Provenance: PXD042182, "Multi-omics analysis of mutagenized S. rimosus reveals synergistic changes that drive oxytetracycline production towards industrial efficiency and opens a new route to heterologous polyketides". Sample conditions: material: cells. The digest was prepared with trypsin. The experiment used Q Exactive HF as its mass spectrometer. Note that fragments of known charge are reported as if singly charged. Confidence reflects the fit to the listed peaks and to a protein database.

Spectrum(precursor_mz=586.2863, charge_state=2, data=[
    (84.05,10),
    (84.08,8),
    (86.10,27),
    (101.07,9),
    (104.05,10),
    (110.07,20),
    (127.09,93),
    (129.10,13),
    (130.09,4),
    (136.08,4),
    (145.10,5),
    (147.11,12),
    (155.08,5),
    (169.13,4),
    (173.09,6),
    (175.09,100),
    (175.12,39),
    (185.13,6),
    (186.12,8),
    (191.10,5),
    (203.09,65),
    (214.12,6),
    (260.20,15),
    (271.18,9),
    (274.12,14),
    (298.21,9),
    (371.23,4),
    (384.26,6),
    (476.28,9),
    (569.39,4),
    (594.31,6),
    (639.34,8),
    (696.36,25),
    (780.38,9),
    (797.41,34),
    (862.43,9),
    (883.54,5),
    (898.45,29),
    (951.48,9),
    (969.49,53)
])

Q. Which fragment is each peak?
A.
175.09: a2+
203.09: b2+
969.49: y9+
797.41: y7+
898.45: y8+
86.10: imm. L/I
696.36: y6+
260.20: y2+
274.12: b3+
129.10: y1-H2O+
147.11: y1+
104.05: imm. M
84.05: imm. E-H2O
951.48: y9-H2O+
780.38: y7-NH3+
639.34: y5+
84.08: imm. K-NH3
173.09: int(AT)
145.10: int(AT-CO)
155.08: int(AT-H2O)
371.23: y3-H2O+
130.09: y1-NH3+
136.08: imm. Y

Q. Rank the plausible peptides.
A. AMATTGYSELK [very strong, 99%]

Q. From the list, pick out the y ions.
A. y1, y2, y5, y6, y7, y8 and y9.

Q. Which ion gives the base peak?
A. It is a2+ at m/z 175.09: the first 2 residues (AM), charge 1+, minus CO.

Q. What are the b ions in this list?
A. b2 and b3.

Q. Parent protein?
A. Oxidoreductase (SRIMR7_22680, A0ABY3Z624), residues 348 to 358.